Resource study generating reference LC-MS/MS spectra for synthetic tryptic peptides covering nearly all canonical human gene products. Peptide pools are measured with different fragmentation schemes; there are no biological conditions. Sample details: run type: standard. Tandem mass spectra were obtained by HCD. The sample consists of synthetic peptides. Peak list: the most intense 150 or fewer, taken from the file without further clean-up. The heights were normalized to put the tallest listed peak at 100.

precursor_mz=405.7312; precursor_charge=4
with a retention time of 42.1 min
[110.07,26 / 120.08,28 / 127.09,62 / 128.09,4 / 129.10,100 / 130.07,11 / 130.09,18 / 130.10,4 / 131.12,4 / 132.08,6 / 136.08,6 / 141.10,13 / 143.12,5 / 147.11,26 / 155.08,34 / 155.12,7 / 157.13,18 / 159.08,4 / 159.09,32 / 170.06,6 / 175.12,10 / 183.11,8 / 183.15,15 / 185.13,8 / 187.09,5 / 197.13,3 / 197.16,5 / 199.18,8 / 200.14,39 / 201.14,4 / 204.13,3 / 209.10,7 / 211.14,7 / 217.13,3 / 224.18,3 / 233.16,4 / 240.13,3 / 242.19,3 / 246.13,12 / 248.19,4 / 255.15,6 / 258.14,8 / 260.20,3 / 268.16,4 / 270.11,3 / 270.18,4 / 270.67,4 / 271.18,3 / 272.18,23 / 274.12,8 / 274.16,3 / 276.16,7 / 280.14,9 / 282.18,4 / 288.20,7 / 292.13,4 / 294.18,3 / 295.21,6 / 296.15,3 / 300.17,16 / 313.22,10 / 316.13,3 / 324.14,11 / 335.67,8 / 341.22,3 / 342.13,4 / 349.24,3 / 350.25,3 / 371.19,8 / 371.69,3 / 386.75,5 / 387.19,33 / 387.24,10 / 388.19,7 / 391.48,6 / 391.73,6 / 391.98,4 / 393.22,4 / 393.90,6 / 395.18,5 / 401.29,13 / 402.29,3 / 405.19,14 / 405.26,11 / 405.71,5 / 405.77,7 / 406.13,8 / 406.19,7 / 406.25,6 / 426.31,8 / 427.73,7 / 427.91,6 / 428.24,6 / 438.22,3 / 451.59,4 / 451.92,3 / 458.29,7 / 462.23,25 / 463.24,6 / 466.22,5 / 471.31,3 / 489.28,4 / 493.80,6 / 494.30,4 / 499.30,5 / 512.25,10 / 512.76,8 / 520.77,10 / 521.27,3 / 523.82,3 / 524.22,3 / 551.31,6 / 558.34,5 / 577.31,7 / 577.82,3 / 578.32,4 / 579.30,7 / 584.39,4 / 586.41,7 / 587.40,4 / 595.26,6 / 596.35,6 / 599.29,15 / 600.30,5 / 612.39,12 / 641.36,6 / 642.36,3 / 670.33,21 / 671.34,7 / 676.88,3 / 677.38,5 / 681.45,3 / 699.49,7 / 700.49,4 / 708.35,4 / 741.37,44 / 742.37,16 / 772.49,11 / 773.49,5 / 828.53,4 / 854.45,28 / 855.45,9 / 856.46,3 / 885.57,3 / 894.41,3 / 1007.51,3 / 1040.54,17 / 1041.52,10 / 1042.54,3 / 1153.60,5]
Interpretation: GPLAKIWLAAHWEK 99%
Mods: none | Formula: C79H118N20O17 | Calculated mass: 1618.8984 Da | Mass error: -1.7 ppm | Bonds covered: 13 of 13 | Neutral mass: 1618.896 Da | Stretches of unproven order: none
Peak assignments:
147.11  y(1)+
276.16  y(2)+
462.23  y(3)+
599.29  y(4)+
670.33  y(5)+
335.67  y(5)++
741.37  y(6)+
371.19  y(6)++
854.45  y(7)+
427.73  y(7)++
1040.54  y(8)+
520.77  y(8)++
1153.60  y(9)+
577.31  y(9)++
641.36  y(10)++
427.91  y(10)+++
676.88  y(11)++
451.59  y(11)+++
489.28  y(12)+++
391.48  y(13)++++
155.08  b(2)+
268.16  b(3)+
129.10  y(1)-H2O+
130.09  y(1)-NH3+
258.14  y(2)-H2O+
512.25  y(8)-NH3++
282.18  b(6)-NH3++
127.09  a(2)+
280.14  internal AAH
313.22  internal LAK
393.22  internal LAAH
395.18  internal AHW
426.31  internal LAKI
466.22  internal AAHW
524.22  internal AHWE
110.07  immonium H
159.09  immonium W
128.09  a(2)+ M+1
130.10  y(1)-H2O+ M+1
391.73  y(13)++++ M+1
391.98  y(13)++++ M+2
451.92  y(11)+++ M+1
463.24  y(3)+ M+1
512.76  y(8)-NH3++ M+1
521.27  y(8)++ M+1
577.82  y(9)++ M+1
578.32  y(9)++ M+2
671.34  y(5)+ M+1
677.38  y(11)++ M+1
742.37  y(6)+ M+1
855.45  y(7)+ M+1
856.46  y(7)+ M+2